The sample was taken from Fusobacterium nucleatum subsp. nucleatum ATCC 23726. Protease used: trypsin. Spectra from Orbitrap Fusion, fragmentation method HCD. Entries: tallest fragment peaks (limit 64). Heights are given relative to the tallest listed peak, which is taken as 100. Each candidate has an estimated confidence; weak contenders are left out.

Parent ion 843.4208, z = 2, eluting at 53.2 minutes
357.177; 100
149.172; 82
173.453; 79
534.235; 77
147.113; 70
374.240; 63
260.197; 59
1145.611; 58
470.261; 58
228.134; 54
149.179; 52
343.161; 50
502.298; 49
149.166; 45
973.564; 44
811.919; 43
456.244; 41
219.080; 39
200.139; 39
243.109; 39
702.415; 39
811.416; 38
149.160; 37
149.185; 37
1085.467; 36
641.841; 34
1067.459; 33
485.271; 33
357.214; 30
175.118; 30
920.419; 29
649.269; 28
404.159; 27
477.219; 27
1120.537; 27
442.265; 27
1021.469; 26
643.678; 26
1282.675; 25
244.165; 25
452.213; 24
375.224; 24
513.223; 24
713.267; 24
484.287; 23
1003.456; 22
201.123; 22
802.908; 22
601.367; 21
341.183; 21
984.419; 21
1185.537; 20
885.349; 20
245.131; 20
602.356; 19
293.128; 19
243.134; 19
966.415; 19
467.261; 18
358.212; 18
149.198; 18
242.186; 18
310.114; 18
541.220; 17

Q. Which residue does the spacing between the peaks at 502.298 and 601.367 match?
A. Difference 99.069, in line with valine (V) (residue mass 99.068).

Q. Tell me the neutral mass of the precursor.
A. First m/z − 1.00728, then × 2: 1684.827 Da.

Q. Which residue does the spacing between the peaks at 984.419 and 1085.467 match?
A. Delta = 101.048; match: threonine (T) (residue mass 101.048).

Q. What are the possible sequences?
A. M[+15.9949]AGQHGN[+0.9840]ATVTVQNLK
Confidence in the match: very high

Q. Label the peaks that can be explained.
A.
| m/z | ion |
|---|---|
| 147.113 | y1 |
| 219.080 | b2 |
| 242.186 | y2-H2O |
| 260.197 | y2 |
| 310.114 | HGN[+0.9840] internal |
| 357.214 | y3-NH3 |
| 374.240 | y3 |
| 404.159 | b4 |
| 477.219 | b5-CH4SO |
| 484.287 | y4-H2O |
| 485.271 | y4-NH3 |
| 502.298 | y4 |
| 513.223 | a5 |
| 534.235 | b11-H2O^2+ |
| 541.220 | b5 |
| 601.367 | y5 |
| 641.841 | y12^2+ |
| 649.269 | b7-CH4SO |
| 702.415 | y6 |
| 713.267 | b7 |
| 811.416 | precursor-CH4SO^2+ |
| 811.919 | precursor-CH4SO^2+ M+1 |
| 885.349 | b9 |
| 920.419 | b10-CH4SO |
| 966.415 | b10-H2O |
| 973.564 | y9 |
| 984.419 | b10 |
| 1021.469 | b11-CH4SO |
| 1067.459 | b11-H2O |
| 1085.467 | b11 |
| 1120.537 | b12-CH4SO |
| 1145.611 | y11 |
| 1282.675 | y12 |

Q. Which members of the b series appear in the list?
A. b2, b4, b5, b7, b9, b10 and b11.

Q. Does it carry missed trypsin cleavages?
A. No, none.

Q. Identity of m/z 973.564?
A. m/z 973.564 is assigned as y9, that is, the last 9 residues (ATVTVQNLK), charge 1+.